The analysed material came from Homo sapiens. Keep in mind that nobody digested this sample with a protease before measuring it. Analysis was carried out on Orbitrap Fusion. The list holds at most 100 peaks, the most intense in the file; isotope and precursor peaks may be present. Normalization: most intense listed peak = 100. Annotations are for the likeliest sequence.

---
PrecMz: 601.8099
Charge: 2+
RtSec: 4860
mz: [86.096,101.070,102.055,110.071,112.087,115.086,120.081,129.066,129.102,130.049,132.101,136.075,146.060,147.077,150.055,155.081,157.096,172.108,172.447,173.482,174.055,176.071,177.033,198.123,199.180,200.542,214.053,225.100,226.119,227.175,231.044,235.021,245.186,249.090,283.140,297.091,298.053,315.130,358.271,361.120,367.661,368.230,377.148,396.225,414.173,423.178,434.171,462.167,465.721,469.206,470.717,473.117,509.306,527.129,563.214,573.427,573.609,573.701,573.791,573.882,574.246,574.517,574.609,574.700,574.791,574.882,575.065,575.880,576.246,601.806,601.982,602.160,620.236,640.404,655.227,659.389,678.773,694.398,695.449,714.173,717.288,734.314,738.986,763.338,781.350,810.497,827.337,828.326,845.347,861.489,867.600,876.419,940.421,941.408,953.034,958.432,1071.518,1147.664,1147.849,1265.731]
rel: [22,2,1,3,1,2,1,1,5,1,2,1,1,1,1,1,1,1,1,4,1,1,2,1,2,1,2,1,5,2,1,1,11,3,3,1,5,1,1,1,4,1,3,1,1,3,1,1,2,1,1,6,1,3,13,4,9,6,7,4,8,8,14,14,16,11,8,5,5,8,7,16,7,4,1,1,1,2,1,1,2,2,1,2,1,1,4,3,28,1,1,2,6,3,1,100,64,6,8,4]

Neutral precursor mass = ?
1201.605 Da, which is the difference m/z − 1.00728 multiplied by 2.

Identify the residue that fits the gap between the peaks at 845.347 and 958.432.
The spacing comes out at 113.085. That corresponds to leucine or isoleucine (L/I), residue mass 113.084.

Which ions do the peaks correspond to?
- 132.10: y1 +L
- 245.19: y2 +L
- 358.27: y3 +L
- 640.40: y6 +GPQ
- 249.09: b2 +TM[Oxidation]
- 377.15: b3 +Q
- 434.17: b4 +G
- 563.21: b5 +E
- 620.24: b6 +G
- 717.29: b7 +P
- 845.35: b8 +Q
- 958.43: b9 +L
- 1071.52: b10 +L
- 227.18: y2-H2O
- 781.35: b8-CH4SO
- 827.34: b8-H2O
- 828.33: b8-NH3
- 940.42: b9-H2O
- 941.41: b9-NH3
- 601.81: precursor^2
- 155.08: internal-GP
- 198.12: internal-PQ-CO
- 226.12: internal-PQ
- 283.14: internal-GPQ
- 315.13: internal-QGE
- 396.23: internal-GPQL
- 462.17: internal-M[Oxidation]QGE
- 86.10: imm(L/I)
- 101.07: imm(Q)
- 102.06: imm(E)

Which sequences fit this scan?
TM[Oxidation]QGEGPQLLL, probability 0.99

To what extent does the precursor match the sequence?
The calculated m/z equals 601.8079; accordingly, the error equals +3.3 ppm.

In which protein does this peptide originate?
Large proline-rich protein BAG6 (BAG6, P46379), residues 1053 to 1063.

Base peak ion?
That peak, m/z 958.432, is b9: the first 9 residues (TMQGEGPQL), charge 1+.

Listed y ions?
y1, y2, y3 and y6.